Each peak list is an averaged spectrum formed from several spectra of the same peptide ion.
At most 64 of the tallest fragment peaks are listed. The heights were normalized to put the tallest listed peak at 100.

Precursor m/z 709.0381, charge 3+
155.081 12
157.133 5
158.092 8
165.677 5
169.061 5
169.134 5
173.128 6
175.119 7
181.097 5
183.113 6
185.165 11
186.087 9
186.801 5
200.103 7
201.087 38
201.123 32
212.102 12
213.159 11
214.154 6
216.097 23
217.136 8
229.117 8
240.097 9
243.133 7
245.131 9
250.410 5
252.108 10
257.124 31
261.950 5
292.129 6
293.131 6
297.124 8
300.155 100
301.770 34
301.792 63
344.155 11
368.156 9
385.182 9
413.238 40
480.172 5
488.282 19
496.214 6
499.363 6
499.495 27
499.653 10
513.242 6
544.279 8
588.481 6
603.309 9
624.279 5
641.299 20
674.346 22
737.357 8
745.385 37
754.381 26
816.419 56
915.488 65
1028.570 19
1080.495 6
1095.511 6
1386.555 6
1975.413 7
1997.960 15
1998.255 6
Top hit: QQQQQLSQQIVAAADEIAR
Certainty: near certain, 99%
Lower-ranked matches: none found
Formula: C88H149N29O32 | Theoretical neutral mass: 2124.0923 Da | Explained intensity: 38% | Cleavages seen: 13 of 18 | From protein: Sensor protein TorS (torS, P39453) | Residues: 135-153 | Organism: Escherichia coli
Annotated peaks:
- y1-NH3, 158.092
- y1, 175.119
- b2-NH3, 240.097
- b2, 257.124
- int. SQQ, 344.155
- b3-NH3, 368.156
- b3, 385.182
- y4, 488.282
- b4-NH3, 496.214
- b4, 513.242
- y5, 603.309
- b5, 641.299
- y6, 674.346
- b6-NH3, 737.357
- y7, 745.385
- b6, 754.381
- y8, 816.419
- y9, 915.488
- y10, 1028.570
- b9-NH3, 1080.495

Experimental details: organism=Escherichia coli. Fragmented using HCD.